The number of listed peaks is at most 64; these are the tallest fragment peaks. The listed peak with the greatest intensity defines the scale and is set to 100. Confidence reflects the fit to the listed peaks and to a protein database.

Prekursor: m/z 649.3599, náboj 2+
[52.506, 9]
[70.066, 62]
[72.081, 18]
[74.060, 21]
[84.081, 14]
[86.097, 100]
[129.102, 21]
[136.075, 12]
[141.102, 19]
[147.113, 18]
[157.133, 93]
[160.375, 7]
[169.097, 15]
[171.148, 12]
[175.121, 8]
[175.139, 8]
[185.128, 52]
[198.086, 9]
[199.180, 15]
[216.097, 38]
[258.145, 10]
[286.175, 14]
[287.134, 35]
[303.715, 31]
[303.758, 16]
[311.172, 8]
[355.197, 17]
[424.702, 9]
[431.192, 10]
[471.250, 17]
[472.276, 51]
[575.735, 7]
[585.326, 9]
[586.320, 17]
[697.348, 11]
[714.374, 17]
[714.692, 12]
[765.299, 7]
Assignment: ALTNAIQNPVEK - very high
Modifications: none | Calculated monoisotopic mass: 1296.7038 Da | Intensity explained: 74% | Backbone bonds with an ion: 7 of 11 | Observed mass: 1296.705 Da
Matched peaks: 86.10: Imm-L/I, 157.13: a2, 70.07: Imm-P, 185.13: b2, 472.28: y4, 216.10: TN internal, 287.13: TNA internal, 74.06: Imm-T, 129.10: y1-H2O, 147.11: y1, 72.08: Imm-V, 471.25: b5, 714.37: y6, 586.32: y5, 84.08: Imm-K-NH3, 286.18: b3, 697.35: y6-NH3, 258.15: y2-H2O, 198.09: TN-H2O internal, 311.17: NPV internal

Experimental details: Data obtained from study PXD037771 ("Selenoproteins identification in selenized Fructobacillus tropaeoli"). The sample is from Fructobacillus tropaeoli. Recorded for this sample: strain: CRL 2034; material: cell-free extract; medium: MRSf; time: 24 h growth; extract: size-exclusion chromatography selenium peak fraction, trypsin digest. The enzyme used for digestion was trypsin. Spectra from Q Exactive HF, fragmentation method HCD.